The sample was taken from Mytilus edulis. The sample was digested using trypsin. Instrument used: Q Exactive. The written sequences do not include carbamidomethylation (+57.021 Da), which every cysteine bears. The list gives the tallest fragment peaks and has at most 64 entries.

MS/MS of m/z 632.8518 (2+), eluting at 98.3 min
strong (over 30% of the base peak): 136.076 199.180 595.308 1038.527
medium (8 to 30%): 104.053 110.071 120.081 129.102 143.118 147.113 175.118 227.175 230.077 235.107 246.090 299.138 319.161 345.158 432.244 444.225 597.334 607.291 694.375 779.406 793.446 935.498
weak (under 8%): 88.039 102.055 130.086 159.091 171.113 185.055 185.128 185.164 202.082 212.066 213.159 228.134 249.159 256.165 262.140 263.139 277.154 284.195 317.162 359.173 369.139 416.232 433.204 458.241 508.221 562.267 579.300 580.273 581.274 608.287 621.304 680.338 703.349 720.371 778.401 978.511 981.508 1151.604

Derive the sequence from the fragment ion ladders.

With m/z 632.8518 and charge 2+, the precursor has a neutral mass of 1263.689 Da.

y fragments, read from the C-terminus, starting with one water and one proton (19.018):
y1 147.113: +128.095 = K
y2 262.140: +115.027 = D
y3 319.161: +57.021 = G
y4 432.244: +113.083 = L/I
y5 595.308: +163.064 = Y
y6 694.375: +99.067 = V
y7 793.446: +99.071 = V
y9 981.508: +188.062 = a mass that would fit G + M, or S + T
y10 1038.527: +57.019 = G
y11 1151.604: +113.077 = L/I
MH+ minus the last y ion: 113.09 = L/I

b series, N-terminal end first, starting from the mass of a proton (1.007):
b2 227.175: +226.168 = tentatively L/I + L/I
b3 284.195: +57.020 = G

Partial sequence: LLG<gap 188.062>VVYLGDK. L = Leu or Ile.

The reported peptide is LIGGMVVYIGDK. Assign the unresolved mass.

Gap 188.062 -> GM (188.062)
The peptide's calculated mass is 1263.690 Da.

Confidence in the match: 99%
Identified fragments:
m/z 147.113: y1
m/z 262.140: y2
m/z 319.161: y3
m/z 432.244: y4
m/z 595.308: y5
m/z 694.375: y6
m/z 793.446: y7
m/z 981.508: y9
m/z 1038.527: y10
m/z 1151.604: y11
m/z 227.175: b2
m/z 284.195: b3
m/z 129.102: y1-H2O
m/z 130.086: y1-NH3
m/z 199.180: a2
m/z 143.118: int. IG-CO
m/z 171.113: int. IG
m/z 228.134: int. IGG
m/z 246.090: int. GGM
m/z 249.159: int. YI-CO
m/z 263.139: int. VY
m/z 277.154: int. YI
m/z 345.158: int. GGMV
m/z 359.173: int. IGGM
m/z 88.039: immonium D
m/z 104.053: immonium M
m/z 136.076: immonium Y